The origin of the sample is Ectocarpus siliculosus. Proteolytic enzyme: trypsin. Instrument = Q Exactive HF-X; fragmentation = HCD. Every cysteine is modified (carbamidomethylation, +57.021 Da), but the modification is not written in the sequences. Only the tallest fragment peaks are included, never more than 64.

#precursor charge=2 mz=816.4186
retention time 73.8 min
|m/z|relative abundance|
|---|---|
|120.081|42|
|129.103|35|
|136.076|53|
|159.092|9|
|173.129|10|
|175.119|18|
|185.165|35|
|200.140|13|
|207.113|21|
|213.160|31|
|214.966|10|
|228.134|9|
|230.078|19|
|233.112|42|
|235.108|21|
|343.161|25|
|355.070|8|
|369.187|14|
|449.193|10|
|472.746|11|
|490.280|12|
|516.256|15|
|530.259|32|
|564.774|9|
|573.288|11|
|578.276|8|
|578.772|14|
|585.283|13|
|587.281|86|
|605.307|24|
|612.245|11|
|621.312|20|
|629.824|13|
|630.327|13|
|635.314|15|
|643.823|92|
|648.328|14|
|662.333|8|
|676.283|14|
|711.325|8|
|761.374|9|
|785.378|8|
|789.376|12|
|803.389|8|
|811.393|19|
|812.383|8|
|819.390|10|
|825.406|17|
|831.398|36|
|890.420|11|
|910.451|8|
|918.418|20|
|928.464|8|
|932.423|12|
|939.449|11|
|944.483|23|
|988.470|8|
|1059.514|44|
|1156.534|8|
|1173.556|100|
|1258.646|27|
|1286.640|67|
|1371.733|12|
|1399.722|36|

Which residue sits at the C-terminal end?
D, that is, aspartate.

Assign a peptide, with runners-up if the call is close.
AYVRDPELDNLLVD
Confidence: confident, 99%

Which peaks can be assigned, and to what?
imm(Y) 136.08; LV-CO internal 185.17; NL-CO internal 200.14; a2+ 207.11; LV internal 213.16; NL internal 228.13; DN internal 230.08; y2+ 233.11; b2+ 235.11; LDN internal 343.16; RDP internal 369.19; b8++ 472.75; b4+ 490.28; b9++ 530.26; b10-H2O++ 578.28; b10-NH3++ 578.77; b10++ 587.28; b5+ 605.31; b11-NH3++ 635.31; b11++ 643.82; b7+ 831.40; b8+ 944.48; b9+ 1059.51; b10-NH3+ 1156.53; b10+ 1173.56; a11+ 1258.65; b11+ 1286.64; a12+ 1371.73; b12+ 1399.72

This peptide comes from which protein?
6-phosphogluconate dehydrogenase, decarboxylating (Esi_0159_0020, D7FLC9), residues 389 to 402.

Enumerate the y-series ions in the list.
y2.

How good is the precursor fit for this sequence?
The expected m/z is 816.4174, making the error +1.5 ppm.